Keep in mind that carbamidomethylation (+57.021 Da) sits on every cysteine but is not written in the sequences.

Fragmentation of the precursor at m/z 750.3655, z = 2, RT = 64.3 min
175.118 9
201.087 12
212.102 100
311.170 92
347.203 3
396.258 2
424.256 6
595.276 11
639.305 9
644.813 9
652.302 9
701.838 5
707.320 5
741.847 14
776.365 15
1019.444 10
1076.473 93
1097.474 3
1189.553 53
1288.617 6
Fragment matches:
- 175.118: y1 +R
- 347.203: y3 +TA
- 639.305: y5 +YE
- 776.365: y6 +H
- 1019.444: y8 +NE
- 1076.473: y9 +G
- 1189.553: y10 +I
- 595.276: y10++
- 1288.617: y11 +V
- 644.813: y11++
- 701.838: y12++ +N
- 212.102: b2 +PN
- 311.170: b3 +V
- 424.256: b4 +I
- 396.258: a4
- 741.847: prec-NH3++
Sequence: PNVIGNEHYETAR
Confidence: 99%
Modifications: none | Chemical formula: C64H98N20O22 | Error: -0.0 ppm | Cleavages seen: 9 of 12 | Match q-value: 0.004 | Precursor neutral mass: 1498.716 Da | Peptide ends: one end was not made by the enzyme | Stretches of unproven order: N6-E7, Y9-E10, T11-A12

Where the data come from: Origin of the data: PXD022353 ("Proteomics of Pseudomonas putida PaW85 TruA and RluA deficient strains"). Origin (species): Pseudomonas putida KT2440. Sample conditions: strain: PaW85 (KT2440 isogenic); material: whole cells; genotype: rluA deletion; medium: M9 glucose + casamino acids; time: mid-log phase. Proteolysis: trypsin. Spectra from LTQ Orbitrap XL.